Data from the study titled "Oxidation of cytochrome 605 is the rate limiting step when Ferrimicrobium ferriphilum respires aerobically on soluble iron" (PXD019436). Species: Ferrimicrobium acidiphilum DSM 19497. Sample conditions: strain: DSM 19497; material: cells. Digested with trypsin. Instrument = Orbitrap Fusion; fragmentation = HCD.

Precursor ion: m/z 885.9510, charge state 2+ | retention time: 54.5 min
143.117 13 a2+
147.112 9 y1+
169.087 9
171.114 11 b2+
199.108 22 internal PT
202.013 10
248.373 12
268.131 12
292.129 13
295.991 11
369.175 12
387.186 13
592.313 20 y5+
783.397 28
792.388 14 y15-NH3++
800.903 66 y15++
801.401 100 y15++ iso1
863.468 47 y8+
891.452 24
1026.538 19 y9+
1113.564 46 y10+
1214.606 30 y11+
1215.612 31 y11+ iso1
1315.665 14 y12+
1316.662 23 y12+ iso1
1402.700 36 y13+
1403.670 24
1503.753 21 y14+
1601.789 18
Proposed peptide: AVPTSTTSYGTIINSMK
Confidence: confident, 99%
Modified residues: none
Elemental formula: C76H127N19O27S
Calculated monoisotopic mass: 1769.8870 Da
Error: +0.3 ppm
Intensity explained: 74%
Cleavages seen: 10 of 16
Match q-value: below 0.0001
Taxon: Ferrimicrobium acidiphilum
Cleavage: one end was not made by the enzyme